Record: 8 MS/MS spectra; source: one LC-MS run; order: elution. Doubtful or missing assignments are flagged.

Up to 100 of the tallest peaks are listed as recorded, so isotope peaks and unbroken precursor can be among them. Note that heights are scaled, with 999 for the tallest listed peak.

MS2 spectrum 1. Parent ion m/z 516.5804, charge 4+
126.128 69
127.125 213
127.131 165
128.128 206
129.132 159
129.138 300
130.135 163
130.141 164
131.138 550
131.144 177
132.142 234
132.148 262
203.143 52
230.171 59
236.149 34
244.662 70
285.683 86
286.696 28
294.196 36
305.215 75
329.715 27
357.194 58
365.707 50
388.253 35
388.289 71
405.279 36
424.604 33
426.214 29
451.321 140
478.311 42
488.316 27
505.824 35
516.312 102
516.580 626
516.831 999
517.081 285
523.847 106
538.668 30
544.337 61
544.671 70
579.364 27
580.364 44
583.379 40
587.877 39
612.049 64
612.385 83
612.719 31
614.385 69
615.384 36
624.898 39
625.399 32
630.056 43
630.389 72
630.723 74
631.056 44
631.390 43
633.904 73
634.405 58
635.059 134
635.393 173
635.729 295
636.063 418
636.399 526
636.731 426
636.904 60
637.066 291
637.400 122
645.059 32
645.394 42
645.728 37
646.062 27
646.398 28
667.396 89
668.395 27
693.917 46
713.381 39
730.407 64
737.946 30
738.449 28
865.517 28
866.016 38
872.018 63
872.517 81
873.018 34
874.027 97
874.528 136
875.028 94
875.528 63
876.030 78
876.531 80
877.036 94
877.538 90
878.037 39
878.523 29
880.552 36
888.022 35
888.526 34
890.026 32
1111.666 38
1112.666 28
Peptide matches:
1. K(tmtpro)RLNRPLTLSEK(tmtpro) 60%
2. (tmtpro)-KRLNRPLTLSEK(tmtpro) 30%
Species: Mus musculus
Fragment annotation for the first candidate:
  451.32 y1
  580.36 y2
  667.40 y3
  737.95 y10^2
  544.34 y11^3
  286.70 b2-NH3^2
  478.31 b5-NH3^2
  583.38 b7-NH3^2
  633.90 b8-NH3^2
  516.58 p^4
  305.22 tag ion
  126.13 reporter ion
  127.13 reporter ion
  127.13 reporter ion
  128.13 reporter ion
  129.13 reporter ion
  129.14 reporter ion
  130.14 reporter ion
  130.14 reporter ion
  131.14 reporter ion
  131.14 reporter ion
  132.14 reporter ion
  132.15 reporter ion
  516.83 p^4 M+1
  517.08 p^4 M+2
  544.67 y11^3 M+1
  634.41 b8-NH3^2 M+1
  668.40 y3 M+1
  738.45 y10^2 M+1

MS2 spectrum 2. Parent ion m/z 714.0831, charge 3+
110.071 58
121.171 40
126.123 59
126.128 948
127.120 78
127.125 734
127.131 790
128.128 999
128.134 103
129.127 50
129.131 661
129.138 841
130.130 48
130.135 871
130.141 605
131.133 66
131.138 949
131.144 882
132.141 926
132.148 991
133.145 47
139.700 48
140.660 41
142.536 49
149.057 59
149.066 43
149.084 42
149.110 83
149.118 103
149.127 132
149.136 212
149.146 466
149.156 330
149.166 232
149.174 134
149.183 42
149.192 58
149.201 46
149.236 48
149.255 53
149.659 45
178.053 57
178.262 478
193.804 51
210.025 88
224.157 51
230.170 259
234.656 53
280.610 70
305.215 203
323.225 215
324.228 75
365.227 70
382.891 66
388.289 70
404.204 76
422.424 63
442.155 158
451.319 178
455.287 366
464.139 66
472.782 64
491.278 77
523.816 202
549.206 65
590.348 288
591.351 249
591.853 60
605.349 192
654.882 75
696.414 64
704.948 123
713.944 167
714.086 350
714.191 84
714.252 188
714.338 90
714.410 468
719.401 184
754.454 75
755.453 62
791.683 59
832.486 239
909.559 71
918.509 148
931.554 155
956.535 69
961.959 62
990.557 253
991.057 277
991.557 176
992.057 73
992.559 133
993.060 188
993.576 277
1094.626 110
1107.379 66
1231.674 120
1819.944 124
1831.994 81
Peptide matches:
1. (tmtpro)-K(tmtpro)GDHYVLN(-nh3)GNK(tmtpro) 60%
2. (tmtpro)-K(tmtpro)GDHYVLNGN(-nh3)K(tmtpro) 10%
Fragment annotation for the first candidate:
  451.32 y1
  719.40 y4
  832.49 y5
  931.55 y6
  1094.63 y7
  1231.67 y8
  909.56 b3
  455.29 b3^2
  523.82 b4^2
  605.35 b5^2
  654.88 b6^2
  714.09 p^3
  110.07 imm H
  305.22 tag ion
  126.12 reporter ion
  126.13 reporter ion
  127.12 reporter ion
  127.13 reporter ion
  127.13 reporter ion
  128.13 reporter ion
  128.13 reporter ion
  129.13 reporter ion
  129.13 reporter ion
  129.14 reporter ion
  130.13 reporter ion
  130.14 reporter ion
  130.14 reporter ion
  131.13 reporter ion
  131.14 reporter ion
  131.14 reporter ion
  132.14 reporter ion
  132.15 reporter ion
  133.15 reporter ion

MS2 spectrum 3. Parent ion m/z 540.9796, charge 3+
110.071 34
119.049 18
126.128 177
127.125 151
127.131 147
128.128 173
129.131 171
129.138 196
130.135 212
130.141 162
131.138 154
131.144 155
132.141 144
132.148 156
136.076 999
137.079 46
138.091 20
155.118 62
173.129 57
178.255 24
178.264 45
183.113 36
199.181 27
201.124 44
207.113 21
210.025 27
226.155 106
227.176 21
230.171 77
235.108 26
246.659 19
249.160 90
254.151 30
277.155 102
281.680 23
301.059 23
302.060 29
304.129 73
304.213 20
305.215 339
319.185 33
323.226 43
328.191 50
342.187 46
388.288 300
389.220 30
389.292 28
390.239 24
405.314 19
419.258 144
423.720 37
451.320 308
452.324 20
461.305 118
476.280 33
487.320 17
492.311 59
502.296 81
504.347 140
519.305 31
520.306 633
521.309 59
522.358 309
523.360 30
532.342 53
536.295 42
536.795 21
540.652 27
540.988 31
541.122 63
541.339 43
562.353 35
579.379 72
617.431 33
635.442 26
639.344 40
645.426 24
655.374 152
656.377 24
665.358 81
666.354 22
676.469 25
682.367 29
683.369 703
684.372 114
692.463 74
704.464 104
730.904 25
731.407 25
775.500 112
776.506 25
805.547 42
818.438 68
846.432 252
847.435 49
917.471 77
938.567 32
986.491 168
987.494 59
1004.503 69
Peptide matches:
1. (tmtpro)-NTYYAS(-h2o)IAK(tmtpro) 65%
Fragment annotation:
  451.32 y1
  522.36 y2
  635.44 y3
  704.46 y4
  775.50 y5
  938.57 y6
  419.26 b1
  520.31 b2
  683.37 b3
  846.43 b4
  917.47 b5
  986.49 b6
  504.35 y2-H2O
  617.43 y3-H2O
  502.30 b2-H2O
  665.36 b3-H2O
  492.31 a2
  655.37 a3
  818.44 a4
  155.12 internal S(-h2o)I-CO
  183.11 internal S(-h2o)I
  207.11 internal YA-CO
  235.11 internal YA
  254.15 internal AS(-h2o)I
  304.13 internal YAS(-h2o)
  136.08 imm Y
  305.22 tag ion
  126.13 reporter ion
  127.13 reporter ion
  127.13 reporter ion
  128.13 reporter ion
  129.13 reporter ion
  129.14 reporter ion
  130.14 reporter ion
  130.14 reporter ion
  131.14 reporter ion
  131.14 reporter ion
  132.14 reporter ion
  132.15 reporter ion
  137.08 imm Y M+1
  452.32 y1 M+1
  521.31 b2 M+1
  523.36 y2 M+1
  656.38 a3 M+1
  684.37 b3 M+1
  776.51 y5 M+1
  847.44 b4 M+1
  987.49 b6 M+1

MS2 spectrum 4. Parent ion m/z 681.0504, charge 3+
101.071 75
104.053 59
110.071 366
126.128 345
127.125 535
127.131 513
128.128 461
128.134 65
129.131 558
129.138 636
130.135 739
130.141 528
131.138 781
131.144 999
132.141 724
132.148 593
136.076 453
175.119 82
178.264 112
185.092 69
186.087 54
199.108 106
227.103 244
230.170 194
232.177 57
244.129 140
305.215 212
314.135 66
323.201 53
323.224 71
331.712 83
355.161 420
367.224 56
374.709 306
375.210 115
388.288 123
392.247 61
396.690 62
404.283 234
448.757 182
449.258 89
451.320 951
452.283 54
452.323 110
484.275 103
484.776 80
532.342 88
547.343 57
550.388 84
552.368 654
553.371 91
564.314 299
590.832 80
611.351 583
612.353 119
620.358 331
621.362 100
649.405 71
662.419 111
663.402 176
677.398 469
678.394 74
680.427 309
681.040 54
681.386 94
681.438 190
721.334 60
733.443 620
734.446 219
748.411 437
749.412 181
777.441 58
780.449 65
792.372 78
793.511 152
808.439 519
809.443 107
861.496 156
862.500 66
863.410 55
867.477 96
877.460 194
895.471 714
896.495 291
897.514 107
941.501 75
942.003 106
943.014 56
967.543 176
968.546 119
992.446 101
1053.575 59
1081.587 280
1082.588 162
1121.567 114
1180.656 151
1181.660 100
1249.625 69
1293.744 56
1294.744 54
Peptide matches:
1. (tmtpro)-SLDLYANVIHC(cam)K(tmtpro) 99%
Species: Mus musculus; Peptide ends: one end was not made by the enzyme; Order not shown by the fragments: L2-D3, Y5-A6
Fragment annotation:
  451.32 y1
  611.35 y2
  748.41 y3
  374.71 y3^2
  861.50 y4
  392.25 b1
  620.36 b3
  733.44 b4
  967.54 b6
  1081.59 b7
  1180.66 b8
  1293.74 b9
  110.07 imm H
  136.08 imm Y
  305.22 tag ion
  126.13 reporter ion
  127.13 reporter ion
  127.13 reporter ion
  128.13 reporter ion
  128.13 reporter ion
  129.13 reporter ion
  129.14 reporter ion
  130.14 reporter ion
  130.14 reporter ion
  131.14 reporter ion
  131.14 reporter ion
  132.14 reporter ion
  132.15 reporter ion
  375.21 y3^2 M+1
  452.32 y1 M+1
  612.35 y2 M+1
  621.36 b3 M+1
  734.45 b4 M+1
  749.41 y3 M+1
  862.50 y4 M+1
  968.55 b6 M+1
  1082.59 b7 M+1
  1181.66 b8 M+1
  1294.74 b9 M+1

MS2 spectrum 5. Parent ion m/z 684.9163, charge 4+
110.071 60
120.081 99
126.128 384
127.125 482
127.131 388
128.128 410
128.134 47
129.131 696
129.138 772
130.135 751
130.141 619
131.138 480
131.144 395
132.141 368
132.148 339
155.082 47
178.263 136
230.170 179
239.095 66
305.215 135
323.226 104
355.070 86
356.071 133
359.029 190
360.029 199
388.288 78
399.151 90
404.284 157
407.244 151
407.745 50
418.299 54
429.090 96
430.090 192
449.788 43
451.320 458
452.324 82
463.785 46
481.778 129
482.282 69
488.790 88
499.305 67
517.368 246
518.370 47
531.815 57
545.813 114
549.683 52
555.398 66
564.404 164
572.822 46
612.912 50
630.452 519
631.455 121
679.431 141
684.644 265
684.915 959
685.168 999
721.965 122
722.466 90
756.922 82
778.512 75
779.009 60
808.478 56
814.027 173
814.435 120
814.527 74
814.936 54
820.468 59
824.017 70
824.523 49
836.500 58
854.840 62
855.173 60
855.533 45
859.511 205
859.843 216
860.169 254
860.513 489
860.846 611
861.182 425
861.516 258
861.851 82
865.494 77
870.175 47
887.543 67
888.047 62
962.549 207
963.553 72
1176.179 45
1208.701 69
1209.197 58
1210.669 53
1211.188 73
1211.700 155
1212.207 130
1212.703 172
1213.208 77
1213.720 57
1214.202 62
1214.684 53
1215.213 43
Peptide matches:
1. (tmtpro)-VILPPGK(tmtpro)ELAM(ox)PGEDLK(tmtpro) as its M+1 isotope 90%
Species: Mus musculus; Order not shown by the fragments: P4-E8
Fragment annotation:
  451.32 y1
  564.40 y2
  679.43 y3
  808.48 y4
  865.49 y5
  962.55 y6
  481.78 y6^2
  404.28 b1
  517.37 b2
  630.45 b3
  721.97 b8^2
  778.51 b9^2
  814.03 b10^2
  887.54 b11^2
  399.15 internal PGED
  305.22 tag ion
  126.13 reporter ion
  127.13 reporter ion
  127.13 reporter ion
  128.13 reporter ion
  128.13 reporter ion
  129.13 reporter ion
  129.14 reporter ion
  130.14 reporter ion
  130.14 reporter ion
  131.14 reporter ion
  131.14 reporter ion
  132.14 reporter ion
  132.15 reporter ion
  452.32 y1 M+1
  482.28 y6^2 M+1
  518.37 b2 M+1
  631.46 b3 M+1
  722.47 b8^2 M+1
  779.01 b9^2 M+1
  814.53 b10^2 M+1
  888.05 b11^2 M+1
  963.55 y6 M+1

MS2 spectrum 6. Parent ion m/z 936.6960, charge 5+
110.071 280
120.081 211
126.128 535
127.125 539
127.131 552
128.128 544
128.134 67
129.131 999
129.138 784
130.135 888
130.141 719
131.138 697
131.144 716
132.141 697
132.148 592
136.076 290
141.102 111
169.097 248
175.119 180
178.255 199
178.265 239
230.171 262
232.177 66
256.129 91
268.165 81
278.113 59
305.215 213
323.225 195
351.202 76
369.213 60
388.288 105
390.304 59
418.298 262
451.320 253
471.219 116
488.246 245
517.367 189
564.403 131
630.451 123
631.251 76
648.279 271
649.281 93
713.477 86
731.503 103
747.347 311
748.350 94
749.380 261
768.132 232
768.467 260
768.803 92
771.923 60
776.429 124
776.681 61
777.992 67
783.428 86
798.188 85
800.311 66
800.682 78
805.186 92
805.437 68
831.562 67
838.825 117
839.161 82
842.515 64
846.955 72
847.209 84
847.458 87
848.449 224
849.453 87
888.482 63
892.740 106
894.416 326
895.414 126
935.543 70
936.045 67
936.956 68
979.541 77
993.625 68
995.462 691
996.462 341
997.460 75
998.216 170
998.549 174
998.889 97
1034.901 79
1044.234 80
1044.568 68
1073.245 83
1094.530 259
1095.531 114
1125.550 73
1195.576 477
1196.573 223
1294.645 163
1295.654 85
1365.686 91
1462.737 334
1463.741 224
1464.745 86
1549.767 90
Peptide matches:
1. (tmtpro)-LVLTYVK(tmtpro)EEGEK(tmtpro)PDFC(cam)NGHSPAVTVTFVC(cam)PSER as its M+1 isotope 50%
2. (tmtpro)-LVLTYVK(tmtpro)EEGEK(tmtpro)PDFC(cam)N(deam)GHSPAVTVTFVC(cam)PSER 45%
Species: Mus musculus
Fragment annotation for the first candidate:
  175.12 y1
  488.25 y4
  648.28 y5
  747.35 y6
  894.42 y7
  995.46 y8
  1094.53 y9
  1195.58 y10
  1294.65 y11
  1365.69 y12
  1462.74 y13
  1549.77 y14
  418.30 b1
  517.37 b2
  630.45 b3
  731.50 b4
  993.63 b6
  713.48 b7^2
  777.99 b8^2
  842.52 b9^2
  768.13 b12^3
  838.83 b14^3
  998.22 b18^3
  471.22 y4-NH3
  631.25 y5-NH3
  390.30 a1
  141.10 internal PA-CO
  169.10 internal PA
  256.13 internal SPA
  268.17 internal PAV
  369.21 internal PAVT
  110.07 imm H
  120.08 imm F
  136.08 imm Y
  305.22 tag ion
  126.13 reporter ion
  127.13 reporter ion
  127.13 reporter ion
  128.13 reporter ion
  128.13 reporter ion
  129.13 reporter ion
  129.14 reporter ion
  130.14 reporter ion
  130.14 reporter ion
  131.14 reporter ion
  131.14 reporter ion
  132.14 reporter ion
  132.15 reporter ion
  649.28 y5 M+1
  748.35 y6 M+1
  768.47 b12^3 M+1
  768.80 b12^3 M+2
  839.16 b14^3 M+1
  895.41 y7 M+1
  996.46 y8 M+1
  997.46 y8 M+2
  998.55 b18^3 M+1
  998.89 b18^3 M+2
  1095.53 y9 M+1
  1196.57 y10 M+1
  1295.65 y11 M+1
  1463.74 y13 M+1
  1464.75 y13 M+2

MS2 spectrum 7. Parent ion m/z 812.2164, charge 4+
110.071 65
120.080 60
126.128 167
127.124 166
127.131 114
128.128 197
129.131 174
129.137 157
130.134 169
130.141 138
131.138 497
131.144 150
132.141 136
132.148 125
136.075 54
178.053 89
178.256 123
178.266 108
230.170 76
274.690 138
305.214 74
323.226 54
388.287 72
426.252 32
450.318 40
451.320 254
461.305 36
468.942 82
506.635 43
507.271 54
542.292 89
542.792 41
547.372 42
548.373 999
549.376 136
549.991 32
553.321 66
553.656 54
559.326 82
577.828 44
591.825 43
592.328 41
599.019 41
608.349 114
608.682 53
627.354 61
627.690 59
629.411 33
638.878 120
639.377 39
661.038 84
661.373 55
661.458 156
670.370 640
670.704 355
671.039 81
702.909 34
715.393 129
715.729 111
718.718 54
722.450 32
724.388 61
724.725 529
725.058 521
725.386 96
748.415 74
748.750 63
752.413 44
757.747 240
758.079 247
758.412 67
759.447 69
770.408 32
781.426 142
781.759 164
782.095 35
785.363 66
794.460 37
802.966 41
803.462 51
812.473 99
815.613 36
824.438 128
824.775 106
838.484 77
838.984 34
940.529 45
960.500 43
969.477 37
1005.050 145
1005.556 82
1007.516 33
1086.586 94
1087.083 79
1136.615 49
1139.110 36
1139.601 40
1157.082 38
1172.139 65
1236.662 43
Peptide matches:
1. (tmtpro)-SDVTHK(tmtpro)QLSAFGEYVAEILPK(tmtpro) as its M+1 isotope 99%
Species: Mus musculus; Order not shown by the fragments: S1-D2, V3-K6
Fragment annotation:
  451.32 y1
  548.37 y2
  274.69 y2^2
  661.46 y3
  507.27 b2
  638.88 b6^2
  426.25 b6^3
  702.91 b7^2
  468.94 b7^3
  759.45 b8^2
  506.64 b8^3
  802.97 b9^2
  838.48 b10^2
  559.33 b10^3
  608.35 b11^3
  940.53 b12^2
  627.35 b12^3
  1005.05 b13^2
  670.37 b13^3
  1086.59 b14^2
  724.73 b14^3
  757.75 b15^3
  781.43 b16^3
  824.44 b17^3
  794.46 b9-NH3^2
  110.07 imm H
  120.08 imm F
  136.08 imm Y
  305.21 tag ion
  126.13 reporter ion
  127.12 reporter ion
  127.13 reporter ion
  128.13 reporter ion
  129.13 reporter ion
  129.14 reporter ion
  130.13 reporter ion
  130.14 reporter ion
  131.14 reporter ion
  131.14 reporter ion
  132.14 reporter ion
  132.15 reporter ion
  549.38 y2 M+1
  608.68 b11^3 M+1
  627.69 b12^3 M+1
  639.38 b6^2 M+1
  670.70 b13^3 M+1
  671.04 b13^3 M+2
  725.06 b14^3 M+1
  725.39 b14^3 M+2
  758.08 b15^3 M+1
  758.41 b15^3 M+2
  781.76 b16^3 M+1
  782.10 b16^3 M+2
  803.46 b9^2 M+1
  824.78 b17^3 M+1
  838.98 b10^2 M+1
  1005.56 b13^2 M+1
  1087.08 b14^2 M+1

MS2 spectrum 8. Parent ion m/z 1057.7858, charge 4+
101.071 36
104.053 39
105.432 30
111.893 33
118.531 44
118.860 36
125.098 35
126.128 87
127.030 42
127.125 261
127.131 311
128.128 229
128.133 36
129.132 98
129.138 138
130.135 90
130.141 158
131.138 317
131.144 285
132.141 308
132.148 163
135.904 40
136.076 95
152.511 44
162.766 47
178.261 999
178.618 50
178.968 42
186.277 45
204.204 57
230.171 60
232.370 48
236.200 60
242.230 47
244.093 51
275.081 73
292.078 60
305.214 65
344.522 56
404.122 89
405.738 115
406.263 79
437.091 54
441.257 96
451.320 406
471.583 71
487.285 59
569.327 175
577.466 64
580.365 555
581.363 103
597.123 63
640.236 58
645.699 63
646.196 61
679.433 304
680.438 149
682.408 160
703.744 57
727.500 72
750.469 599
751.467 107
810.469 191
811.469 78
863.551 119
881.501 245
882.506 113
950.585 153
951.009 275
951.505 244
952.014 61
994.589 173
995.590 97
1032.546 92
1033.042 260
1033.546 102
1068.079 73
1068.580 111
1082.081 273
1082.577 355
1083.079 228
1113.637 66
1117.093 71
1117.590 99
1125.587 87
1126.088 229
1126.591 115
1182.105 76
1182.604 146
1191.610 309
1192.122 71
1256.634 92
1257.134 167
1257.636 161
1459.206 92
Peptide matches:
1. (tmtpro)-TYLQALPYFDRLDYVSMMC(cam)NEQAYSIAVEK(tmtpro) as its M+1 isotope 95%
Species: Mus musculus; Order not shown by the fragments: P7-D13, C19-A23
Fragment annotation:
  451.32 y1
  580.37 y2
  679.43 y3
  750.47 y4
  863.55 y5
  950.59 y6
  1113.64 y7
  406.26 b1
  569.33 b2
  682.41 b3
  810.47 b4
  881.50 b5
  994.59 b6
  951.01 b13^2
  1032.55 b14^2
  1082.08 b15^2
  1125.59 b16^2
  1256.63 b18^2
  1117.09 b16-NH3^2
  1182.11 b17-H2O^2
  1182.60 b17-NH3^2
  244.09 internal NE
  275.08 internal C(cam)N
  292.08 internal MC(cam)
  404.12 internal C(cam)NE
  101.07 imm Q
  104.05 imm M
  136.08 imm Y
  305.21 tag ion
  126.13 reporter ion
  127.13 reporter ion
  127.13 reporter ion
  128.13 reporter ion
  128.13 reporter ion
  129.13 reporter ion
  129.14 reporter ion
  130.14 reporter ion
  130.14 reporter ion
  131.14 reporter ion
  131.14 reporter ion
  132.14 reporter ion
  132.15 reporter ion
  581.36 y2 M+1
  680.44 y3 M+1
  751.47 y4 M+1
  811.47 b4 M+1
  882.51 b5 M+1
  951.51 b13^2 M+1
  952.01 b13^2 M+2
  995.59 b6 M+1
  1033.04 b14^2 M+1
  1033.55 b14^2 M+2
  1082.58 b15^2 M+1
  1083.08 b15^2 M+2
  1117.59 b16-NH3^2 M+1
  1126.09 b16^2 M+1
  1126.59 b16^2 M+2
  1257.13 b18^2 M+1
  1257.64 b18^2 M+2

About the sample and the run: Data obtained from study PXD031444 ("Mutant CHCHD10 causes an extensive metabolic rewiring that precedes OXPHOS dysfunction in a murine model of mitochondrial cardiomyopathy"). Species sampled: Mus musculus. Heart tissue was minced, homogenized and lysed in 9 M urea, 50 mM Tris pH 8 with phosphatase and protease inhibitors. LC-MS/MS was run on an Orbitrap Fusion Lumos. Conditions of this sample: material: heart. Proteins were cut into peptides with trypsin. Spectra were acquired by HCD fragmentation; the instrument was Orbitrap Fusion Lumos.